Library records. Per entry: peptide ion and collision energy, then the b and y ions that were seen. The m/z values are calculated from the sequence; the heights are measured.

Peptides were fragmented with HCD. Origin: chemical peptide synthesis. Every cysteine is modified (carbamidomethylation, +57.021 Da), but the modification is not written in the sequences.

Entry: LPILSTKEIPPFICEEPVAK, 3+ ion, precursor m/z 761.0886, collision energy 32
147.113 / 70 = y1
211.144 / 350 = b2
218.150 / 140 = y2
324.228 / 240 = b3
414.271 / 300 = y4
416.697 / 50 = y7 2+
437.312 / 80 = b4
441.768 / 50 = b8 2+
473.239 / 30 = y8 2+
498.310 / 20 = b9 2+
524.344 / 30 = b5
543.314 / 70 = y5
546.837 / 50 = b10 2+
595.300 / 100 = y10 2+
625.392 / 20 = b6
643.826 / 1000 = y11 2+
668.897 / 80 = b12 2+
725.439 / 20 = b13 2+
753.487 / 40 = b7
832.387 / 390 = y7
882.529 / 310 = b8
922.977 / 30 = y16 2+
945.471 / 220 = y8
995.614 / 270 = b9
1036.061 / 40 = y18 2+
1092.539 / 110 = y9
1189.592 / 240 = y10
1286.645 / 290 = y11
1336.787 / 30 = b12

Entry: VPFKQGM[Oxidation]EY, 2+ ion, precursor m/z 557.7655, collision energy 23
182.081 / 40 = y1
197.128 / 60 = b2
311.124 / 20 = y2
344.197 / 20 = b3
402.707 / 10 = b7 2+
459.705 / 30 = y7 2+
467.229 / 90 = b8 2+
472.292 / 10 = b4
508.231 / 1000 = y8 2+
643.239 / 20 = y5
771.334 / 50 = y6
804.407 / 50 = b7
918.403 / 170 = y7
933.450 / 30 = b8
1015.455 / 100 = y8

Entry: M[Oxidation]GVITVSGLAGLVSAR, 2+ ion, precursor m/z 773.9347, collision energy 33
175.119 / 120 = y1
205.064 / 350 = b2
246.156 / 20 = y2
304.133 / 1000 = b3
333.188 / 80 = y3
417.217 / 80 = b4
432.257 / 50 = y4
518.264 / 50 = b5
545.341 / 20 = y5
602.362 / 160 = y6
617.333 / 20 = b6
673.399 / 140 = y7
786.483 / 60 = y8
843.505 / 280 = y9
930.537 / 730 = y10
1002.529 / 10 = b11
1029.605 / 350 = y11
1130.653 / 630 = y12
1243.737 / 490 = y13
1342.805 / 20 = y14
1399.827 / 20 = y15

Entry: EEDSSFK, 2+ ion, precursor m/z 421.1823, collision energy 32
147.113 / 630 = y1
259.092 / 20 = b2
294.181 / 580 = y2
381.213 / 550 = y3
468.245 / 650 = y4
583.272 / 1000 = y5
712.315 / 120 = y6

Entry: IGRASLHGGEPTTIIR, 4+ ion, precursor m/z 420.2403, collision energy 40
171.113 / 91 = b2
175.119 / 864 = y1
201.147 / 23 = y3 2+
288.203 / 1000 = y2
327.214 / 102 = b3
368.217 / 523 = b7 2+
396.727 / 602 = b8 2+
398.251 / 34 = b4
401.287 / 750 = y3
425.238 / 886 = b9 2+
485.283 / 318 = b5
489.759 / 852 = b10 2+
502.335 / 818 = y4
538.286 / 80 = b11 2+
598.367 / 670 = b6
603.382 / 57 = y5
735.426 / 136 = b7
792.448 / 23 = b8
849.469 / 34 = b9
978.512 / 68 = b10

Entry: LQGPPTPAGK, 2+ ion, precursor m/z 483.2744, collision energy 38
147.113 / 50 = y1
204.134 / 160 = y2
242.150 / 240 = b2
275.171 / 70 = y3
299.171 / 60 = b3
334.192 / 120 = y7 2+
372.224 / 1000 = y4
473.272 / 70 = y5
570.325 / 220 = y6
667.377 / 290 = y7
724.399 / 500 = y8

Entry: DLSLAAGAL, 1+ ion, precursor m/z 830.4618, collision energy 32
132.102 / 82 = y1
203.139 / 112 = y2
229.118 / 286 = b2
260.160 / 92 = y3
316.150 / 1000 = b3
331.198 / 82 = y4
402.235 / 112 = y5
429.234 / 133 = b4
500.271 / 214 = b5
571.309 / 92 = b6
628.330 / 214 = b7
699.367 / 143 = b8

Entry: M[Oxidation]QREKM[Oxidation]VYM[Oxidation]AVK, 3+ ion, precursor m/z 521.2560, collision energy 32
147.113 / 1000 = y1
246.181 / 212 = y2
276.101 / 77 = b2
314.162 / 58 = y5 2+
317.218 / 135 = y3
345.174 / 250 = b5 2+
363.696 / 38 = y6 2+
418.691 / 173 = b6 2+
432.202 / 77 = b3
437.214 / 96 = y7 2+
464.254 / 212 = y4
468.225 / 212 = b7 2+
501.262 / 77 = y8 2+
549.757 / 192 = b8 2+
561.245 / 192 = b4
623.275 / 192 = b9 2+
627.317 / 923 = y5
643.833 / 231 = y10 2+
658.793 / 308 = b10 2+
689.340 / 711 = b5
707.863 / 96 = y11 2+
726.385 / 519 = y6
836.375 / 58 = b6
873.421 / 135 = y7
935.444 / 38 = b7

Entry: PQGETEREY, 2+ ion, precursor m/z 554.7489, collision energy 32
182.081 / 40 = y1
226.119 / 310 = b2
283.140 / 40 = b3
399.691 / 20 = b7 2+
412.183 / 30 = b4
464.212 / 20 = b8 2+
467.225 / 40 = y3
506.223 / 40 = y8 2+
596.267 / 40 = y4
697.315 / 140 = y5
826.358 / 80 = y6
883.379 / 1000 = y7
1011.438 / 420 = y8

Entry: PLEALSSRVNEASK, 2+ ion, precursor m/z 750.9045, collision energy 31
147.113 / 472 = y1
211.144 / 847 = b2
234.145 / 875 = y2
305.182 / 472 = y3
340.187 / 806 = b3
411.224 / 764 = b4
434.225 / 111 = y4
489.254 / 111 = y9 2+
524.308 / 222 = b5
548.267 / 97 = y5
581.315 / 389 = y11 2+
598.817 / 278 = b11 2+
634.336 / 417 = b12 2+
645.836 / 819 = y12 2+
647.336 / 83 = y6
677.852 / 208 = b13 2+
702.378 / 694 = y13 2+
803.437 / 69 = y7
854.473 / 208 = b8
890.469 / 222 = y8
953.541 / 83 = b9
977.501 / 1000 = y9
1067.584 / 222 = b10
1090.585 / 639 = y10
1161.622 / 806 = y11
1196.627 / 486 = b11
1267.664 / 569 = b12
1290.665 / 819 = y12
1354.696 / 264 = b13
1403.749 / 97 = y13

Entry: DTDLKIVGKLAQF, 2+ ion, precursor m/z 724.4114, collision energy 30
166.086 / 40 = y1
217.082 / 150 = b2
294.145 / 290 = y2
332.109 / 1000 = b3
365.182 / 90 = y3
445.193 / 390 = b4
478.266 / 60 = y4
502.319 / 170 = y9 2+
542.324 / 40 = b10 2+
558.861 / 160 = y10 2+
573.288 / 120 = b5
577.843 / 90 = b11 2+
606.361 / 90 = y5
616.374 / 100 = y11 2+
641.872 / 140 = b12 2+
663.382 / 480 = y6
666.898 / 150 = y12 2+
686.372 / 430 = b6
762.451 / 440 = y7
785.440 / 330 = b7
842.462 / 80 = b8
875.535 / 430 = y8
970.557 / 80 = b9
1003.630 / 220 = y9
1083.641 / 110 = b10
1116.714 / 20 = y10
1154.678 / 190 = b11
1231.741 / 20 = y11

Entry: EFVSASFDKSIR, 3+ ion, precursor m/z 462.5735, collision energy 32
175.119 / 110 = y1
252.169 / 20 = y4 2+
277.118 / 60 = b2
288.203 / 30 = y2
309.682 / 30 = y5 2+
375.235 / 160 = y3
383.216 / 200 = y6 2+
426.732 / 590 = y7 2+
462.251 / 350 = y8 2+
503.330 / 320 = y4
505.767 / 1000 = y9 2+
555.301 / 170 = y10 2+
618.357 / 360 = y5
765.425 / 250 = y6
852.457 / 430 = y7
923.495 / 110 = y8
1010.527 / 100 = y9